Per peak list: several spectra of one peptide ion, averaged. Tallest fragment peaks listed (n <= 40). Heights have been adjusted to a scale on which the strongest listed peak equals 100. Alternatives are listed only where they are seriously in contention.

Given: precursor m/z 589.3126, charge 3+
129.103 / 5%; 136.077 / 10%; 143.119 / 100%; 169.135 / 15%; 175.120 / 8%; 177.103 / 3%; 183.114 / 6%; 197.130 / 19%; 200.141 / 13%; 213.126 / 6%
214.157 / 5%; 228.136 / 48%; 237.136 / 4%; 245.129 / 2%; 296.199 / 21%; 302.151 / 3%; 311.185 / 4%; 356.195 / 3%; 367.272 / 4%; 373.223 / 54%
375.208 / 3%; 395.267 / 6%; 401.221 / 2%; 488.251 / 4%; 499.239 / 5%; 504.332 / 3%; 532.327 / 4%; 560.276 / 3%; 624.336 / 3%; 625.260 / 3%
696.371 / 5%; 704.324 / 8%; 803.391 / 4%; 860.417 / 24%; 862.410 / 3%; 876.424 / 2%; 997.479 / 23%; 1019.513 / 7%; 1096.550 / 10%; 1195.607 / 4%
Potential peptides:
1. [Carbamidomethyl]-LGFPVVVHGVSEDPTR	firm
Theoretical neutral mass: 1764.9159 Da
Intensity explained: 86%
Order not shown by the fragments: L1-G2, P4-V5, S11-E12, P14-T15
Marked peaks: 143.119 a1+, 169.135 int PV-CO, 175.120 y1+, 197.130 int PV, 200.141 a2+, 228.136 b2+, 237.136 int VH, 245.129 int FP, 296.199 int PVV, 302.151 int GFP, 356.195 y3-NH3+, 373.223 y3+, 375.208 b3+, 395.267 int PVVV, 401.221 int GFPV, 488.251 y4+, 499.239 y9++, 532.327 int PVVVH, 696.371 y13++, 704.324 y6+, 803.391 y7+, 860.417 y8+, 997.479 y9+, 1096.550 y10+, 1195.607 y11+

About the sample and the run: Species of origin: Escherichia coli. The experiment used HCD for fragmentation.